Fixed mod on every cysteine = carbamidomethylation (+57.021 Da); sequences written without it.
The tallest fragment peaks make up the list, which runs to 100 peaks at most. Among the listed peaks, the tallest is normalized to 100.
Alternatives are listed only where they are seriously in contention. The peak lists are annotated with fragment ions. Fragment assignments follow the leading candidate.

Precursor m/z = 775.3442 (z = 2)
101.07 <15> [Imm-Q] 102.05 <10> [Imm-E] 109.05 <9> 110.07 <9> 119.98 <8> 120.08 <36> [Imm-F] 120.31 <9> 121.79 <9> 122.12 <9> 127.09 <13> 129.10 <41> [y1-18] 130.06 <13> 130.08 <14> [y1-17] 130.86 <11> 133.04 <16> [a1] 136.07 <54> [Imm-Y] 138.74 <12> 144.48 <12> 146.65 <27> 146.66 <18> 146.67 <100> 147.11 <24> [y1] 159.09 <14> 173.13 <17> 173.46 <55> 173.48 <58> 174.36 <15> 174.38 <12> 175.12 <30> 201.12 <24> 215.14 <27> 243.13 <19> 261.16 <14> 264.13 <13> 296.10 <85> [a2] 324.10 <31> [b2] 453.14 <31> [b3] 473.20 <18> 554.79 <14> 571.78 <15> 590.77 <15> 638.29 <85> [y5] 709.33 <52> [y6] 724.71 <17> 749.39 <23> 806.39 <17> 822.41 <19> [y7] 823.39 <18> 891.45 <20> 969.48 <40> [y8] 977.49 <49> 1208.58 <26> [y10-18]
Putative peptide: CYEQFLAPSCFK
Probability: 99%
Modifications: only the fixed ones
Chemical formula: C70H100N16O20S2
Precursor mass error: -0.2 ppm
Backbone bonds with an ion: 7 of 11
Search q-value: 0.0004
Protein: PDZ and LIM domain 5-like isoform X1 (ROHU_007228, A0A498MHG1)
Position in protein: 488-499
Protein's organism: Labeo rohita

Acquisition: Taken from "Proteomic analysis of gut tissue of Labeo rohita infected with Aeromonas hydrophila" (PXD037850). This one is from Labeo rohita. Proteomic comparison of intestine tissue of Labeo rohita (rohu) infected with Aeromonas hydrophila versus PBS-injected controls, sampled 48 hours after challenge. Label-free discovery proteomics on four pooled samples per group, with targeted SRM validation. Sample conditions: material: intestine tissue; treatment: vehicle (PBS injection); time: 48 hours post infection. Proteins were proteolysed with trypsin. Instrument: Orbitrap Fusion (fragmentation by HCD).